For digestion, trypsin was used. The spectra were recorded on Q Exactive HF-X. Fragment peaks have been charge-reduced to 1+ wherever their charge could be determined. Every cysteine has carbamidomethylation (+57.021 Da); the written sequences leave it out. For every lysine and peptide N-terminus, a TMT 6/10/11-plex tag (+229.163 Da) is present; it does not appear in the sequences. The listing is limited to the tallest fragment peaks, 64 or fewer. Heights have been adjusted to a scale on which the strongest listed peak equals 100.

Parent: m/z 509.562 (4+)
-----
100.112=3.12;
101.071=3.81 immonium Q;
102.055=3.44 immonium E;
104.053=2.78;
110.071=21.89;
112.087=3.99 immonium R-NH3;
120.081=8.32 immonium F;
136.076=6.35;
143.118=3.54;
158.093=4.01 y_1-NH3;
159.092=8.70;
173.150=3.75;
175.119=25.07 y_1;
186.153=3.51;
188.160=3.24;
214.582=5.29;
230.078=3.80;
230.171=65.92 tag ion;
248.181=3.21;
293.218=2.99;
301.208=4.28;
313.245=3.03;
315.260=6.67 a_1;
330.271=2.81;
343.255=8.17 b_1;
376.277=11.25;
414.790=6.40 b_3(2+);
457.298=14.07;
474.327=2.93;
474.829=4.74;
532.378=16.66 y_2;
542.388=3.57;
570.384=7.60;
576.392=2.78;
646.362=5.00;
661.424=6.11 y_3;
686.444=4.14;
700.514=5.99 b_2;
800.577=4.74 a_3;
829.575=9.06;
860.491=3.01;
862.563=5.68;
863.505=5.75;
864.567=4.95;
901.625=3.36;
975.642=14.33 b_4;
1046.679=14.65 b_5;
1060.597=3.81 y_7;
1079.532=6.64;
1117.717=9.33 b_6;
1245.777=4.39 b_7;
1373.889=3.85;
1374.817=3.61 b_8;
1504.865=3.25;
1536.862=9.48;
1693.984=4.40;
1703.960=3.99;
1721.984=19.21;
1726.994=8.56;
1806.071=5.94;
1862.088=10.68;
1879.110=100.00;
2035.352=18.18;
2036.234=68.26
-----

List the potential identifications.
IKQFAAQEEKR (99%)

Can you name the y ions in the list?
y1, y2, y3 and y7.

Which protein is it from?
STE20-like serine/threonine-protein kinase (SLK, Q9H2G2), residues 1105 to 1115.

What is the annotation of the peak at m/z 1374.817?
Peak at m/z 1374.817, assigned b_8: the first 8 residues (IKQFAAQE), charge 1+.

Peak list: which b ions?
b1, b2, b3, b4, b5, b6, b7 and b8.